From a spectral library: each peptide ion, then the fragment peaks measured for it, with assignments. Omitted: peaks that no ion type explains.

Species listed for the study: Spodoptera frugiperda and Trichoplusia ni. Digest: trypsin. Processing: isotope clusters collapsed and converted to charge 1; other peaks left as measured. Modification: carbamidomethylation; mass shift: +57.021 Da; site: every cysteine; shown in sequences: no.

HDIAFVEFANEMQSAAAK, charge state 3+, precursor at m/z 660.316
110.072 16 H immonium
120.081 100 F immonium
129.102 7 y1-H2O+
130.086 5 y1-NH3+
147.113 9 y1+
186.087 4 internal AN
216.098 4 internal QS
218.150 9 y2+
219.113 4 b4++
226.082 4 internal NE-H2O
229.118 5 internal DI
230.113 3 internal SAA
244.093 7 internal NE
253.093 18 b2+
260.107 3 internal MQ
289.187 11 y3+
348.166 6 b3-H2O+
360.224 8 y4+
366.177 10 b3+
437.214 18 b4+
447.259 14 y5+
556.290 9 a5+
558.290 7 y6-NH3+
575.315 10 y6+
584.283 35 b5+
655.358 5 a6+
683.351 27 b6+
706.354 16 y7+
784.402 4 a7+
812.393 43 b7+
835.396 7 y8+
932.415 4 y9-NH3+
949.439 13 y9+
959.456 6 b8+
1003.450 3 y10-NH3+
1020.477 6 y10+
Probability correct: 99%